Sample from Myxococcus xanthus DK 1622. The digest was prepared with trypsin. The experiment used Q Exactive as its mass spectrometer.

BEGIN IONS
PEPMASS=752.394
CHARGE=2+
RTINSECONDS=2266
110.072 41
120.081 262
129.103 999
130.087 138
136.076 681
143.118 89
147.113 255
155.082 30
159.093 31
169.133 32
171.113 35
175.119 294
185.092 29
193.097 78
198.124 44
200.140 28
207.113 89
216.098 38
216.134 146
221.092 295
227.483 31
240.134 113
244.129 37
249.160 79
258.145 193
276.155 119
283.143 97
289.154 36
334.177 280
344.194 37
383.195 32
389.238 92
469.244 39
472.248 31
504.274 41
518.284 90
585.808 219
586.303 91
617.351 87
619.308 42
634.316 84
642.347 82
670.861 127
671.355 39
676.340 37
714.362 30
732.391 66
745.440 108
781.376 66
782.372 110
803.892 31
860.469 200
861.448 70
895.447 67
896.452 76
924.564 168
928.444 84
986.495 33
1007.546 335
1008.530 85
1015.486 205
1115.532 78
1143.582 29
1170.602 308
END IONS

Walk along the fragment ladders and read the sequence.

For precursor m/z 752.394 and charge 2+: neutral mass 1502.773 Da.

y ions read from the C-terminal end; the starting point is water plus a proton (19.018):
y1 147.113: +128.095 = K
y2 276.155: +129.042 = E
y3 389.238: +113.083 = L/I
y4 518.284: +129.046 = E
y5 617.351: +99.067 = V
y6 745.440: +128.089 = K
y7 860.469: +115.029 = D
y8 1007.546: +147.077 = F
y9 1170.602: +163.056 = Y
Beyond the last y ion, up to the whole peptide (MH+): 333.18 = an unassigned stretch

Reading the b ions from the N-terminus, with a proton (1.007) as the start:
b2 221.092: +220.085 = a gap that could be G + Y
b3 334.177: +113.085 = L/I
b? 986.495: +652.318 = an unassigned stretch
b? 1115.532: +129.037 = E
MH+ - H2O - last b ion: 370.24 = an unassigned stretch

Partial sequence: (220.085 Da)LYFDKVELEK. Each L may be isoleucine.

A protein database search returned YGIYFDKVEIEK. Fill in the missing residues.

220.085 Da is YG, whose residues add up to 220.085.
Whole peptide: calculated 1502.766 Da, measured 1502.773.

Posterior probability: 99%
Fragment assignments: [(120.081, "Imm-F"), (129.103, "y1-H2O"), (130.087, "y1-NH3"), (136.076, "Imm-Y"), (143.118, "internal-GI-CO"), (147.113, "y1"), (171.113, "internal-GI"), (193.097, "a2"), (216.134, "internal-DK-CO"), (221.092, "b2"), (244.129, "internal-DK"), (258.145, "y2-H2O"), (276.155, "y2"), (334.177, "b3"), (389.238, "y3"), (504.274, "y8²⁺"), (518.284, "y4"), (585.808, "y9²⁺"), (617.351, "y5"), (642.347, "y10²⁺"), (670.861, "y11²⁺"), (745.440, "y6"), (860.469, "y7"), (986.495, "b8"), (1007.546, "y8"), (1115.532, "b9"), (1170.602, "y9")]